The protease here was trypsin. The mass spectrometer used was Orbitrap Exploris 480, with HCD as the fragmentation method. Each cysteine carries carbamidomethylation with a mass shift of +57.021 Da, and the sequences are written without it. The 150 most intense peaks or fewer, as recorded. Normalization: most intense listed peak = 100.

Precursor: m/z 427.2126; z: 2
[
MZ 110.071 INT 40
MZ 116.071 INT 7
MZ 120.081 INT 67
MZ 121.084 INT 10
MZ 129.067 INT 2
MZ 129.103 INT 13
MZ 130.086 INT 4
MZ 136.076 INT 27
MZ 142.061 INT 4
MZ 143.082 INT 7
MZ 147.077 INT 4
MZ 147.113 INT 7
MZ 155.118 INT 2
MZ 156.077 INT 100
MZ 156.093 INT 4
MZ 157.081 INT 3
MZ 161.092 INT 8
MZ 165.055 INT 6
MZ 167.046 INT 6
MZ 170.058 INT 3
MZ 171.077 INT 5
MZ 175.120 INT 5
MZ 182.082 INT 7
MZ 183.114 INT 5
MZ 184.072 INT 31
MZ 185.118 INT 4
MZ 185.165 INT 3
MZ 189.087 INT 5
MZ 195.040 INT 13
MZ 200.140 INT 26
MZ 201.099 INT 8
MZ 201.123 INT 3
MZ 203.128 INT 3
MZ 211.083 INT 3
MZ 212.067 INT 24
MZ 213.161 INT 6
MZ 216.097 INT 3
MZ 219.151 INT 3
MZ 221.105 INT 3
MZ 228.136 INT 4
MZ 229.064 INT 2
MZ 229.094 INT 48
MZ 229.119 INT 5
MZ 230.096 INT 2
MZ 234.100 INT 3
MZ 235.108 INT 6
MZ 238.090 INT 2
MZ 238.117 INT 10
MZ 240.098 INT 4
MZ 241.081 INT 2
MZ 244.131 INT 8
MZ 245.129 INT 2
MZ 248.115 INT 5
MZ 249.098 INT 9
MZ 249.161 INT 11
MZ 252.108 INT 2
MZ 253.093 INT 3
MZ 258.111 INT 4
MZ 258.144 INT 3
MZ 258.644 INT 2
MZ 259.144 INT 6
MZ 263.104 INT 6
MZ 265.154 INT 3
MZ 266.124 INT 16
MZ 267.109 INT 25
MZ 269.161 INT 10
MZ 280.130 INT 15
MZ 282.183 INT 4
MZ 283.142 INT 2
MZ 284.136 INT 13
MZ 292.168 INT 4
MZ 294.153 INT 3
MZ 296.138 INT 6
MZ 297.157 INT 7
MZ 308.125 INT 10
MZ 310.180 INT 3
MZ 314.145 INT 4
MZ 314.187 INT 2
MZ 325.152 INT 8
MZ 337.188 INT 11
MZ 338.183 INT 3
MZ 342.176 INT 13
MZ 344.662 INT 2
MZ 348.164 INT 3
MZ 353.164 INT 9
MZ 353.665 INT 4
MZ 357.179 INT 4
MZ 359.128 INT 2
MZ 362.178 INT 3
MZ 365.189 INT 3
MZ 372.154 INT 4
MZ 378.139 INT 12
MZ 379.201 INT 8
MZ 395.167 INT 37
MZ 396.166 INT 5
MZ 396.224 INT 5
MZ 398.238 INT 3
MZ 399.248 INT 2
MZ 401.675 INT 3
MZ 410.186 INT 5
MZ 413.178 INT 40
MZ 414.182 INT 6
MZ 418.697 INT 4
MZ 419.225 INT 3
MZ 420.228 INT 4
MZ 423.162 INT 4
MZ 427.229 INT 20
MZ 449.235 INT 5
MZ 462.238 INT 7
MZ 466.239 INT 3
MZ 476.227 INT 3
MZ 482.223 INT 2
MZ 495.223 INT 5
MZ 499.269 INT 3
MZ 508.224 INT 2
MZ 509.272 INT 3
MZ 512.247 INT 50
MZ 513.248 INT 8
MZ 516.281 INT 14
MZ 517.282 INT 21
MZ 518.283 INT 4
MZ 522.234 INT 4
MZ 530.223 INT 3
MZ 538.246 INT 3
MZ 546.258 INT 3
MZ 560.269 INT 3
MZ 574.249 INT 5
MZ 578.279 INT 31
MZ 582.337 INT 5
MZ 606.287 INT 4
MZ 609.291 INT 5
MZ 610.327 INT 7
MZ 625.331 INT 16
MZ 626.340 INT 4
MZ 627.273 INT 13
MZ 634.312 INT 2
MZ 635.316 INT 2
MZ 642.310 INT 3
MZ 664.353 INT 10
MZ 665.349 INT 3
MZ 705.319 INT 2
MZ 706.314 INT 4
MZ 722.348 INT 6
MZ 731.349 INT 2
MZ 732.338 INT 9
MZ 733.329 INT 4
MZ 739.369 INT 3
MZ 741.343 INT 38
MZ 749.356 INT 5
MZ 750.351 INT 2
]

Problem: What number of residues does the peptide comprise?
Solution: 7 residues in total.

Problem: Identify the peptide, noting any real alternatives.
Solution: NNLVEQH, probability 0.99

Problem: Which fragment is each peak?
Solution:
m/z 156.077: y1
m/z 512.247: y4
m/z 229.094: b2
m/z 413.178: y3
m/z 110.071: imm. H
m/z 395.167: y3-H2O
m/z 267.109: y2-NH3
m/z 212.067: b2-NH3
m/z 625.331: y5
m/z 266.124: y2-H2O
m/z 342.176: b3
m/z 284.136: y2
m/z 201.099: a2
m/z 513.248: y4 M+1
m/z 325.152: b3-NH3
m/z 414.182: y3 M+1
m/z 722.348: y6-NH3
m/z 495.223: y4-NH3
m/z 248.115: y4-NH3(2+)
m/z 357.179: int(VEQ)
m/z 418.697: parent-NH3(2+)
m/z 626.340: y5 M+1
m/z 739.369: y6
m/z 157.081: y1 M+1
m/z 211.083: b2-H2O
m/z 230.096: b2 M+1

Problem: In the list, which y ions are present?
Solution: y1, y2, y3, y4, y5 and y6.